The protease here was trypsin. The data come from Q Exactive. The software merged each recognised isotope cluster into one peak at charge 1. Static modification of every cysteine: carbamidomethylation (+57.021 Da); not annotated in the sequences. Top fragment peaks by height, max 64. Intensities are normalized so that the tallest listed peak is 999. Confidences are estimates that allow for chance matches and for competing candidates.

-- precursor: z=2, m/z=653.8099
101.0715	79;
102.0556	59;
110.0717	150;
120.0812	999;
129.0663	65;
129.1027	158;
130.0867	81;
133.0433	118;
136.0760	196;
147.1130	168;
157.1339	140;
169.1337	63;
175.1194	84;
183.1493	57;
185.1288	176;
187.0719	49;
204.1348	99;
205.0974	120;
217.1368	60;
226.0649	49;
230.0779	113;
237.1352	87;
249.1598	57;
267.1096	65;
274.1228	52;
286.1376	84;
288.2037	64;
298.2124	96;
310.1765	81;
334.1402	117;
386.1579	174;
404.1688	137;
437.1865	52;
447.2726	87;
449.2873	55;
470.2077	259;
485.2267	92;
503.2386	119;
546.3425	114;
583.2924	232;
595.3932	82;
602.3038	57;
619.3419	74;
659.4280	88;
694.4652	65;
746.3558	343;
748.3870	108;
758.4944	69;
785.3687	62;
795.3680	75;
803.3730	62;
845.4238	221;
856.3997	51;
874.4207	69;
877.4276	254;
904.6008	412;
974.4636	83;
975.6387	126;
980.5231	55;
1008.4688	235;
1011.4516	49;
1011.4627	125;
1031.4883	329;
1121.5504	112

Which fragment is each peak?
147.1130 = y1, 310.1765 = y2, 470.2077 = y3, 583.2924 = y4, 746.3558 = y5, 845.4238 = y6, 974.4636 = y7, 1031.4883 = y8, 129.0663 = b2, 129.1027 = y1-18, 130.0867 = y1-17, 101.0715 = a2, 286.1376 = int. GEV, 334.1402 = int. FGE, 437.1865 = int. YLC, 102.0556 = imm(E), 120.0812 = imm(F), 133.0433 = imm(C(cam)), 136.0760 = imm(Y)

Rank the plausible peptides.
GAFGEVYLCYK
Probability: 0.99